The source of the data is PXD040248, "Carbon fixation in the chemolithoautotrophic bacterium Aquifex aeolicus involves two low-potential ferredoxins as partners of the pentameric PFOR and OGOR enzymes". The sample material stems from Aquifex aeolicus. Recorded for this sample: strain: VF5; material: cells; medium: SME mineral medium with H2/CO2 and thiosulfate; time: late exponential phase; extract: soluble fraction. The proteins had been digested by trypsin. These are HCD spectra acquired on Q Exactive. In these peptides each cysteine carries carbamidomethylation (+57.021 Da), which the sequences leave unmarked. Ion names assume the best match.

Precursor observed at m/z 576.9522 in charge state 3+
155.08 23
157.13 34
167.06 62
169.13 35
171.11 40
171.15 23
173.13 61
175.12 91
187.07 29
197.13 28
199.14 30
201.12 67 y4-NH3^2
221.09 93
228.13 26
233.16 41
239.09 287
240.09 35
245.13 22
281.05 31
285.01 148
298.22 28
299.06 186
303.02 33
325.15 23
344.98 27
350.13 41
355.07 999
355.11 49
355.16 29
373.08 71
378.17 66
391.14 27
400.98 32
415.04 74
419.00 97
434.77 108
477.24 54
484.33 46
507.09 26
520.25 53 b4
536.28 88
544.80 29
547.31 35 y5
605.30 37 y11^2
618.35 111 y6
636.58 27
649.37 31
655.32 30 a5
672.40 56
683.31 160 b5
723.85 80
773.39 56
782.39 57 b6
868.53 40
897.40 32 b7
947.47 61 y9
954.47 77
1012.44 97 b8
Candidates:
* RDFTYVDDVAEATVK	secure
Precursor mass error: -1.1 ppm; Explained intensity: 17%; Bonds covered: 7 of 14; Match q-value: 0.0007; Organism: Aquifex aeolicus; Order taken from the database: R1-T4, E11-K15